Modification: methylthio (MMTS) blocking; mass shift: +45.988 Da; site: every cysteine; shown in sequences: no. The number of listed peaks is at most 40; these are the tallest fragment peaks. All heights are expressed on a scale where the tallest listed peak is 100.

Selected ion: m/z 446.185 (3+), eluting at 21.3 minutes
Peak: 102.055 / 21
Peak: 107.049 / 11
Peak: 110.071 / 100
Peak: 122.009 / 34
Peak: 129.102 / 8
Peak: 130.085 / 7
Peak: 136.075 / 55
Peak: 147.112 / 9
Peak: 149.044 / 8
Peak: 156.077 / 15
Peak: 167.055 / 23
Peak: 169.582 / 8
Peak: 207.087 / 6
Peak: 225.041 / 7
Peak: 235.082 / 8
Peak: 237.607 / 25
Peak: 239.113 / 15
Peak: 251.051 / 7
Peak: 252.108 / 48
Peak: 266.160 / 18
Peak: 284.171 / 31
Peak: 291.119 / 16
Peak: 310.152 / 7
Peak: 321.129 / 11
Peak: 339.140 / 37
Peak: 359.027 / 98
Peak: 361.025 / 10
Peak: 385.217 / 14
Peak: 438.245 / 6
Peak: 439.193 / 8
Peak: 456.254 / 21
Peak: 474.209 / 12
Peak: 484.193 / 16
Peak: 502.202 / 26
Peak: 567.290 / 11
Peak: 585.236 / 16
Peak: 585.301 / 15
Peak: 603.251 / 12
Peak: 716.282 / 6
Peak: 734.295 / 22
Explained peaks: 147.112 y1 +K | 284.171 y2 +H | 385.217 y3 +T | 456.254 y4 +A | 585.301 y5 +E | 734.295 y6 +C | 252.108 b2 +HN | 339.140 b3 +S | 502.202 b4 +Y | 603.251 b5 +T | 129.102 y1-H2O | 130.085 y1-NH3 | 266.160 y2-H2O | 438.245 y4-H2O | 567.290 y5-H2O | 716.282 y6-H2O | 235.082 b2-NH3 | 321.129 b3-H2O | 484.193 b4-H2O | 585.236 b5-H2O | 474.209 a4 | 239.113 internal TH | 251.051 internal TC | 310.152 internal ATH | 439.193 internal EATH | 102.055 E immonium | 110.071 H immonium | 136.075 Y immonium
ID: HNSYTCEATHK
Certainty: secure
Modified residues: only the fixed ones
Elemental formula: C54H81N17O19S2
Calculated monoisotopic mass: 1335.5336 Da
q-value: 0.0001
Neutral mass: 1335.533 Da
Order taken from the database: H1-N2

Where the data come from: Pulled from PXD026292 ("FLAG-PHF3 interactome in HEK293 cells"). Sample: Homo sapiens. The study identifies PHF3 as a reader of the phosphorylated RNA polymerase II C-terminal domain and a regulator of transcription and mRNA stability. This dataset maps the PHF3 interactome: FLAG-tagged PHF3 was transiently expressed in HEK293T cells and immunoprecipitated with anti-FLAG beads, with empty-vector immunoprecipitations as controls, across several independent experiments. Conditions of this sample: strain: HEK293T; material: cells (anti-FLAG immunoprecipitate); time: 48 h after transfection; extract: glycine eluate, trypsin digest. Digested with trypsin. Instrument = Q Exactive; fragmentation = HCD.